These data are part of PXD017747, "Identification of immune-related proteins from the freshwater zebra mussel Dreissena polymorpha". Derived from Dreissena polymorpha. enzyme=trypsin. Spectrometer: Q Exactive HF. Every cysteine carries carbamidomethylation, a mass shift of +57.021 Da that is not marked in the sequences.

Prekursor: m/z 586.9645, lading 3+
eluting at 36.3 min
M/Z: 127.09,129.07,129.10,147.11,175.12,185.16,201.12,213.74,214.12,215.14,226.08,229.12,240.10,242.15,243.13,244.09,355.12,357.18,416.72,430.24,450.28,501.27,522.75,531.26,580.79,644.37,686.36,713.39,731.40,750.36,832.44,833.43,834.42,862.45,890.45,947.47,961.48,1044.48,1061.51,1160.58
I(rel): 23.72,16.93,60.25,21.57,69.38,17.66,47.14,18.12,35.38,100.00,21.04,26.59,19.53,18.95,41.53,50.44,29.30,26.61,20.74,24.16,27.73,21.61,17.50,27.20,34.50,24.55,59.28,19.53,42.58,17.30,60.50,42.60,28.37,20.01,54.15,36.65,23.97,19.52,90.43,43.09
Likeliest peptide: LEQDIVNDTSGHFKR (secure)
PTMs: none; Formula: C75H119N23O26; Theoretical neutral mass: 1757.8697 Da; Backbone bonds with an ion: 9 of 14; Protein match: Annexin (DPMN_025094, A0A9D4LQG7); Location: 380-394; Observed mass: 1757.872 Da; Order not fixed by the main ion series: L1-E2, Q3-I5, G11-H12, F13-K14
Fragment ions:
| m/z | ion |
|---|---|
| 175.12 | y1+ |
| 201.12 | DI-CO internal |
| 214.12 | VN internal |
| 215.14 | a2+ |
| 229.12 | DI internal |
| 243.13 | b2+ |
| 244.09 | QD internal |
| 357.18 | QDI internal |
| 416.72 | y7++ |
| 450.28 | y3+ |
| 522.75 | y9-NH3++ |
| 531.26 | y9++ |
| 580.79 | y10++ |
| 644.37 | y5+ |
| 713.39 | y6-H2O+ |
| 731.40 | y6+ |
| 750.36 | y13-NH3++ |
| 832.44 | y7+ |
| 947.47 | y8+ |
| 1044.48 | y9-NH3+ |
| 1061.51 | y9+ |
| 1160.58 | y10+ |